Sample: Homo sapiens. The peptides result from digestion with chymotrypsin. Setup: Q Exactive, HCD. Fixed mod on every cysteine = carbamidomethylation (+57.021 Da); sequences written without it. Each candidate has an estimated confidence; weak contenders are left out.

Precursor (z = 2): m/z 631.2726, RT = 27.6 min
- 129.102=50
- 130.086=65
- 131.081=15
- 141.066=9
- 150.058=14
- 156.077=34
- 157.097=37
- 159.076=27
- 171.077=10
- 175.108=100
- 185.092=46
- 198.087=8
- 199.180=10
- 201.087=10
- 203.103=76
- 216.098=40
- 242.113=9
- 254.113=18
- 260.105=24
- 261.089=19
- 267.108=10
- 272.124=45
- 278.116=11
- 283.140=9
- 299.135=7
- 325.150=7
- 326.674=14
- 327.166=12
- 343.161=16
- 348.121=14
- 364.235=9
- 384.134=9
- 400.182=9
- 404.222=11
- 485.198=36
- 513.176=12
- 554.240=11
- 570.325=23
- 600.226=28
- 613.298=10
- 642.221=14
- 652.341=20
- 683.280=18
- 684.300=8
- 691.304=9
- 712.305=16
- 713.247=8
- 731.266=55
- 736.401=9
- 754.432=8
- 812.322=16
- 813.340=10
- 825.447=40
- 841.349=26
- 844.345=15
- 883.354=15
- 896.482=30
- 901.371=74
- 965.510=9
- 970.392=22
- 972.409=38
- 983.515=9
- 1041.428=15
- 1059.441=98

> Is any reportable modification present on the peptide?
Nope.

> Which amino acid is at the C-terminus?
Alanine (A)

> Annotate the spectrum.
[(175.108, "a2"), (1059.441, "y10"), (203.103, "b2"), (901.371, "y8"), (731.266, "y6"), (185.092, "b2-H2O"), (272.124, "b3-H2O"), (216.098, "internal-SAG"), (972.409, "y9"), (485.198, "y4"), (600.226, "y5"), (159.076, "internal-SA"), (343.161, "b4-H2O"), (883.354, "y8-H2O"), (1041.428, "y10-H2O"), (131.081, "internal-SA-CO"), (844.345, "y7"), (513.176, "internal-MDHE"), (267.108, "internal-HE"), (201.087, "y2-H2O"), (384.134, "internal-MDH"), (141.066, "internal-SA-H2O"), (400.182, "b5-H2O"), (198.087, "internal-SAG-H2O")]

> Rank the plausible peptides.
TTSAGIMDHEEA
Probability: 99%

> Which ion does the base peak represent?
The signal at m/z 175.108 is annotated a2: the first 2 residues (TT), charge 1+, minus CO.

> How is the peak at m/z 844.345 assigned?
The annotation at m/z 844.345 is y7, which stands for the last 7 residues (IMDHEEA), charge 1+.

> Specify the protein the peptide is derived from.
Small ribosomal subunit protein uS8 (RPS15A, P62244), residues 105 to 116.